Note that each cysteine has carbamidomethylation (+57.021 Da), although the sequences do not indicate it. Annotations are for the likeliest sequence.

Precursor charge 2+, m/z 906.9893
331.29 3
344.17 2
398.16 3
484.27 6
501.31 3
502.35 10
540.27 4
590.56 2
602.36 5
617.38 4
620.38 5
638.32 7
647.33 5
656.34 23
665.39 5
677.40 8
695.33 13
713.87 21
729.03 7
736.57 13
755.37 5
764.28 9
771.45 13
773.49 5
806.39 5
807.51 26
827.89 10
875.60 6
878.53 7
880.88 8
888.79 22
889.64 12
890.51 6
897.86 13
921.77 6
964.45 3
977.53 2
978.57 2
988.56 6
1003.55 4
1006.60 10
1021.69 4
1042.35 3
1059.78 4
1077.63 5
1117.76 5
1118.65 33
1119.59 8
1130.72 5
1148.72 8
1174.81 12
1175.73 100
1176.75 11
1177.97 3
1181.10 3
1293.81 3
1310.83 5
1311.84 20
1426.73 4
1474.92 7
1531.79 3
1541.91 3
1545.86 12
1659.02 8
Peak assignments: 484.27 = b5-H2O | 502.35 = y4 or b5 | 620.38 = b6-H2O | 638.32 = b6 | 656.34 = y12 2+ or b13 2+ | 665.39 = y5 | 677.40 = b7-H2O | 695.33 = b7 | 713.87 = y13 2+ | 736.57 = y6 | 771.45 = y14 2+ | 773.49 = b15 2+ | 807.51 = y7 | 827.89 = y15 2+ | 875.60 = b9-H2O | 878.53 = y16 2+ | 897.86 = p-H2O 2+ | 988.56 = b10-H2O | 1003.55 = y9-H2O | 1006.60 = b10 | 1021.69 = y9 | 1077.63 = b11 | 1118.65 = y10 | 1119.59 = y10 M+1 | 1130.72 = b12-H2O | 1148.72 = b12 | 1175.73 = y11 | 1176.75 = y11 M+1 | 1311.84 = y12 | 1426.73 = y13 | 1474.92 = b14 | 1541.91 = y14 | 1545.86 = b15 | 1659.02 = b16
Top candidate: GTLDDK(+8)GPTIAAYYAIK(+8)
How sure: near certain
Runners-up: none in contention
Modifications: a heavy SILAC label on K6 and a heavy SILAC label on K17 | Elemental formula: C70[13C]12H129N15[15N]4O26 | Monoisotopic mass: 1811.9640 Da | Precursor error: +0.0 ppm | Intensity explained: 73% | Backbone bonds with an ion: 14 of 16 | From protein: Putative dipeptidase SAV1751 (SAV1751, Q7A2R1) | Residues: 112-128 | Taxon: Staphylococcus aureus | Measured neutral mass: 1811.964 Da | Order not fixed by the main ion series: T9-I10

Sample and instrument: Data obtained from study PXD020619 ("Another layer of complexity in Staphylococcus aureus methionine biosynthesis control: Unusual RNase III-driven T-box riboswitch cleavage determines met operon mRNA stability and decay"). The sample was taken from Staphylococcus aureus subsp. aureus str. Newman. Recorded for this sample: strain: Newman; material: cells; medium: chemically defined medium without methionine; treatment: methionine addition after methionine deprivation; dose: 10 mM methionine. Enzymatic digestion was performed using trypsin. Fragments were measured at unit resolution, so match them within 0.5 m/z.